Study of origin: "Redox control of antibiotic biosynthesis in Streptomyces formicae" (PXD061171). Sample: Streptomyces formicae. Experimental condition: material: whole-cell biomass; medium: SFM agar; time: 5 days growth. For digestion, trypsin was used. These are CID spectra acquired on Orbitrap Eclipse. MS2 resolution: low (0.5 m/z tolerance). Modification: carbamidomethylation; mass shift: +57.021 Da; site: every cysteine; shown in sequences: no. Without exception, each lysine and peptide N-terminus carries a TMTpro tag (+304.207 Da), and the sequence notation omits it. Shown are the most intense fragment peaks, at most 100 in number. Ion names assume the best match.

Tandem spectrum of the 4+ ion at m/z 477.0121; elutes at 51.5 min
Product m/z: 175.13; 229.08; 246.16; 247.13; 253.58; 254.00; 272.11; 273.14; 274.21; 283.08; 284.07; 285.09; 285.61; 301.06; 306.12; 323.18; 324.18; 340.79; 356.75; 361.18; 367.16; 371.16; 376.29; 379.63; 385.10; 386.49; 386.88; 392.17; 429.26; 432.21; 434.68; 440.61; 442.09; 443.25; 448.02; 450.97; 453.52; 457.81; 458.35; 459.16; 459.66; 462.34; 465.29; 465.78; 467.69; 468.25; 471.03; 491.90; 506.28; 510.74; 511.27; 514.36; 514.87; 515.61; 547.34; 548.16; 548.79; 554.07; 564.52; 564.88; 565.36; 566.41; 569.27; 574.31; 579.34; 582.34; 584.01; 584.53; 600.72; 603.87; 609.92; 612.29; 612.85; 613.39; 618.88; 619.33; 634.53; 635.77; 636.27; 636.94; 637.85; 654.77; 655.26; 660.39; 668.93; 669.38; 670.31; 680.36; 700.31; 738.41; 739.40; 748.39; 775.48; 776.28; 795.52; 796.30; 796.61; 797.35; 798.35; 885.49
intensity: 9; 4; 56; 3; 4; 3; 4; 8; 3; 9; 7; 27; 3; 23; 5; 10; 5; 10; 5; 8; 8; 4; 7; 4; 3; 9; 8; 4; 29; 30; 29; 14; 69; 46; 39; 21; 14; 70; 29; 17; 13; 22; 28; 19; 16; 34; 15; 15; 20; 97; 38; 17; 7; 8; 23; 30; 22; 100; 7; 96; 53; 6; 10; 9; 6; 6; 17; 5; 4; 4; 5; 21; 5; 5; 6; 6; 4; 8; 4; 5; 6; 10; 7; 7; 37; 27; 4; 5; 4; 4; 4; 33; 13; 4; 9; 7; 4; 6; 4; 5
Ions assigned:
175.13	y1 +R
246.16	y2 +A
361.18	y3 +D
432.21	y4 +A
569.27	y5 +H
739.40	y7 +GI
462.34	y9++ +AL
510.74	y10++ +P
579.34	y11++ +H
547.34	b2 +LE
748.39	b4 +SN
885.49	b5 +H
584.01	b8++ +PAL
612.29	b9++ +G
668.93	b10++ +I
554.07	b13+++ +HAD
285.09	y8+++ or y5++
Top candidate: LESNHPALGIHADAR
Probability correct: 99%
Not ruled out: n/a
Chemical formula: C76[13C]7H134N24[15N]2O25 | Monoisotopic mass: 1904.0189 Da | Cleavages seen: 11 of 14 | From protein: Acetolactate synthase large subunit (KY5_2907c, A0A291Q8W4) | Organism: Streptomyces formicae | Measured neutral mass: 1904.019 Da